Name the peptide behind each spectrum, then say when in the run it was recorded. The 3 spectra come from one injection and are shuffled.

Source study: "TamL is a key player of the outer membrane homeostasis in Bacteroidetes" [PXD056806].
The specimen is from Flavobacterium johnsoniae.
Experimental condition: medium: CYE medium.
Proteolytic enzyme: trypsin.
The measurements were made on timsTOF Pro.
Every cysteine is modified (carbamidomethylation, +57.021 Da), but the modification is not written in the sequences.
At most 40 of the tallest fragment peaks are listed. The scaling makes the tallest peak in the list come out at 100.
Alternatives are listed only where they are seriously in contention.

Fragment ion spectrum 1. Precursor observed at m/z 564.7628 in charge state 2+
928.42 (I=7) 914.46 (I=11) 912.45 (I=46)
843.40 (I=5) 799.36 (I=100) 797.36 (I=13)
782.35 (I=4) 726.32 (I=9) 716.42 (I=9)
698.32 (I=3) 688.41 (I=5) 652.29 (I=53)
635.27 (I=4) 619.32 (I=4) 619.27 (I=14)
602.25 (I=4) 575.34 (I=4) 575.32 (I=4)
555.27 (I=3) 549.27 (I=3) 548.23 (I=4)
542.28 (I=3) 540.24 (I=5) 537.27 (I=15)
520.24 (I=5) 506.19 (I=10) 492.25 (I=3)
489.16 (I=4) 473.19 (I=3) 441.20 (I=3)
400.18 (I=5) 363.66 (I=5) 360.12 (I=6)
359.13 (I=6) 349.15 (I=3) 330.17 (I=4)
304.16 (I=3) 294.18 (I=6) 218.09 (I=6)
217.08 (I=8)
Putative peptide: SELFDNEFK
Confidence in the match: very strong, 99%
Other contenders: none
Matched peaks: 294.18 y2, 537.27 y4, 652.29 y5, 799.36 y6, 400.18 y6^2+, 912.45 y7, 217.08 b2, 520.24 y4-NH3, 635.27 y5-NH3
Retention time: 53.5 min

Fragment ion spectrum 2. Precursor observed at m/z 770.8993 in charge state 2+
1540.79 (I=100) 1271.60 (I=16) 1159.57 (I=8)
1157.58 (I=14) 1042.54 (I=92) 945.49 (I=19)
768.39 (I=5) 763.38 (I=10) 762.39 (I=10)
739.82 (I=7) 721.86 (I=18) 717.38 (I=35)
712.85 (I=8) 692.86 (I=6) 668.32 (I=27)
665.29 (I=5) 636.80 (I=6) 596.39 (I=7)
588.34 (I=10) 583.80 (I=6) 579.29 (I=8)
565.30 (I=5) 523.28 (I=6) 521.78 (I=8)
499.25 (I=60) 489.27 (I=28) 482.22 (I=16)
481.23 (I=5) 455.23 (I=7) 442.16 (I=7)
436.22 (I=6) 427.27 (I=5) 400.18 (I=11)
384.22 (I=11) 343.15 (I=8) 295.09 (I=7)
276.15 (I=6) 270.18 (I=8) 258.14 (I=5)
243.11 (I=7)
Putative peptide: VGINDPDIEVNVEK
Confidence in the match: very strong, 99%
Other contenders: none
Matched peaks: 489.27 y4, 588.34 y5, 717.38 y6, 945.49 y8, 1042.54 y9, 521.78 y9^2+, 1157.58 y10, 579.29 y10^2+, 1271.60 y11, 692.86 y12^2+, 270.18 b3, 384.22 b4, 499.25 b5, 258.14 y2-H2O, 712.85 y13-NH3^2+, 481.23 b5-H2O, 482.22 b5-NH3, 762.39 prec-NH3^2+, 1540.79 prec, 442.16 internal NDPD, 668.32 internal PDIEVN
Retention time: 56.2 min

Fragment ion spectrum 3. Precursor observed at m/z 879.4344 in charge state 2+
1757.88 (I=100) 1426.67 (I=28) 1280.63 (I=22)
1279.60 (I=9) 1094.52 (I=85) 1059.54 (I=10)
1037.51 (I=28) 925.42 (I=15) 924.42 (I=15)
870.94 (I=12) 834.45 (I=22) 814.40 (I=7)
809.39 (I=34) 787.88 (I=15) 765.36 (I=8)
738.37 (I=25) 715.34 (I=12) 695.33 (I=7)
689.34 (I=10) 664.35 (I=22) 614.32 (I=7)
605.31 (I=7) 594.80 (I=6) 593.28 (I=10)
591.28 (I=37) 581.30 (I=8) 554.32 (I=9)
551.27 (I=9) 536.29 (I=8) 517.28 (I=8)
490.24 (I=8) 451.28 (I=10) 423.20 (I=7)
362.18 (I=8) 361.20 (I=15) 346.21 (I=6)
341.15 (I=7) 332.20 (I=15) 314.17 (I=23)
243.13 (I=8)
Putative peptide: IAFFGQGLDAFTEWR
Confidence in the match: very strong, 99%
Other contenders: none
Matched peaks: 361.20 y2, 490.24 y3, 591.28 y4, 738.37 y5, 809.39 y6, 924.42 y7, 1037.51 y8, 1094.52 y9, 1279.60 y11, 1426.67 y12, 332.20 b3, 536.29 b5, 664.35 b6, 834.45 b8, 870.94 prec-NH3^2+, 423.20 internal AFFG, 925.42 y7 13C
Retention time: 81.5 min